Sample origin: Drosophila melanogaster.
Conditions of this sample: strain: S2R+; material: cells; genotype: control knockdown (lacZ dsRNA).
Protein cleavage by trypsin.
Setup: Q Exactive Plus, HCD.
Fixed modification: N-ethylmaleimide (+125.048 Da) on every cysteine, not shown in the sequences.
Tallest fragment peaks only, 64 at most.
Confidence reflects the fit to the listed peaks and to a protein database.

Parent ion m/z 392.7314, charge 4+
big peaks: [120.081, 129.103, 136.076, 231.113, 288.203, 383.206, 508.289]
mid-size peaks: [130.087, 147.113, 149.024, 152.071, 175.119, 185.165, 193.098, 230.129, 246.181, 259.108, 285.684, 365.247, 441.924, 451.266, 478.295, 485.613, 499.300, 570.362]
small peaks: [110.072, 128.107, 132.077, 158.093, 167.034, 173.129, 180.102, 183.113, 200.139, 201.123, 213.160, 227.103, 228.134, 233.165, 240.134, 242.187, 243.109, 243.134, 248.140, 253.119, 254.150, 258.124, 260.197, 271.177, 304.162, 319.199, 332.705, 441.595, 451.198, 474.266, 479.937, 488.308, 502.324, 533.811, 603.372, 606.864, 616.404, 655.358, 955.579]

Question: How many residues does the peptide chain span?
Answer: A total of 13 residues.

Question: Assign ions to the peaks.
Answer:
- 147.113: y1+
- 246.181: y2+
- 488.308: y4+
- 616.404: y5+
- 365.247: y6++
- 955.579: y8+
- 478.295: y8++
- 319.199: y8+++
- 606.864: y10++
- 485.613: y12+++
- 228.134: b2+
- 129.103: y1-H2O+
- 130.087: y1-NH3+
- 533.811: y9-H2O++
- 200.139: a2+

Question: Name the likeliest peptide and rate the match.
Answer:
  LNQKEPEIKIEVK (high)

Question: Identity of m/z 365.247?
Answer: Identity of m/z 365.247: y6++ - the last 6 residues (IKIEVK), charge 2+.